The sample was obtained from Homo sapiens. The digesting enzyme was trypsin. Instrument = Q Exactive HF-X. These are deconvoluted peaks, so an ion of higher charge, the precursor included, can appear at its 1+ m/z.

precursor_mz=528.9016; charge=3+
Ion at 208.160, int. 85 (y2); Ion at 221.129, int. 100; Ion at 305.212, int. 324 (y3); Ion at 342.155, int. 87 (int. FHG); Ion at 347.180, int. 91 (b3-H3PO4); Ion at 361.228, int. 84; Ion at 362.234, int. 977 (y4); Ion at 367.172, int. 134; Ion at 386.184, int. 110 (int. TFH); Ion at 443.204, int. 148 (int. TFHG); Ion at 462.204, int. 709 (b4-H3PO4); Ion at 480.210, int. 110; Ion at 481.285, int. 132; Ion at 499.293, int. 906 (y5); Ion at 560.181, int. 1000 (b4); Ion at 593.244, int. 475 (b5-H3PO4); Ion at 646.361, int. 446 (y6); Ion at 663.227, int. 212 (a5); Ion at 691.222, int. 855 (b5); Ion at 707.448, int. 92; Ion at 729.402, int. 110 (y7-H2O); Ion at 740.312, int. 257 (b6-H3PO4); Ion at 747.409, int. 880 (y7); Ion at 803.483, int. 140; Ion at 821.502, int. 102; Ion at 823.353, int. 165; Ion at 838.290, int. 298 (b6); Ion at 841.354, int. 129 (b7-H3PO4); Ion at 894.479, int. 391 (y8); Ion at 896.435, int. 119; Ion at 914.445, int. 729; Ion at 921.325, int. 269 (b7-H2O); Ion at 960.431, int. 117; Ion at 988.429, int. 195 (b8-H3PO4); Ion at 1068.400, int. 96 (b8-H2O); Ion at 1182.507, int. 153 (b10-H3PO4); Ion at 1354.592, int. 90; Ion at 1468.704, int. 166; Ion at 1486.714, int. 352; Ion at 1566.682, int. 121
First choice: R(+6)S(ph)DDMFTFHGPGK(+4)
Conf.: 99%
Modifications: a heavy SILAC label on R1, phosphorylation on S2 and a SILAC label on K13
Calculated mass: 1583.6837 Da
Cleavages seen: 8 of 12
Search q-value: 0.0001
Species: Homo sapiens
Residues whose order the peaks leave open: R1-D4, G12-K13